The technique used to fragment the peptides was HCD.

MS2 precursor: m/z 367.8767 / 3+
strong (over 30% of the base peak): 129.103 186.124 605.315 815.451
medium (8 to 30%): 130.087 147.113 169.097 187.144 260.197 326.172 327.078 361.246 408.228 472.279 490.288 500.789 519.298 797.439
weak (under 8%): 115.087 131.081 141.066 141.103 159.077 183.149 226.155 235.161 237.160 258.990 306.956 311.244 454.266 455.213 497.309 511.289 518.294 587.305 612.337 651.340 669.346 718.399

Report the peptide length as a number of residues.
The peptide is 10 residues long.

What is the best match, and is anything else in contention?
1) TGKPLDETLK: near certain, 99%

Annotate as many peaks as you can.
m/z 129.10: y(1)-H2O
m/z 130.09: y(1)-NH3
m/z 131.08: a(2)
m/z 141.07: b(2)-H2O
m/z 147.11: y(1)
m/z 159.08: b(2)
m/z 186.12: int GK
m/z 226.16: int KP
m/z 260.20: y(2)
m/z 326.17: int PLD
m/z 361.25: y(3)
m/z 408.23: y(7) 2+
m/z 454.27: int KPLD
m/z 455.21: int PLDE
m/z 472.28: y(8) 2+
m/z 490.29: y(4)
m/z 497.31: b(5)
m/z 500.79: y(9) 2+
m/z 587.31: y(5)-H2O
m/z 605.32: y(5)
m/z 612.34: b(6)
m/z 669.35: int PLDETL
m/z 718.40: y(6)
m/z 797.44: y(7)-H2O
m/z 815.45: y(7)

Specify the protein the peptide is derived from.
Annexin A1 (ANXA1, P04083), residues 88 to 97.

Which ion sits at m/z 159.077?
m/z 159.077 is b(2): the first 2 residues (TG), charge 1+.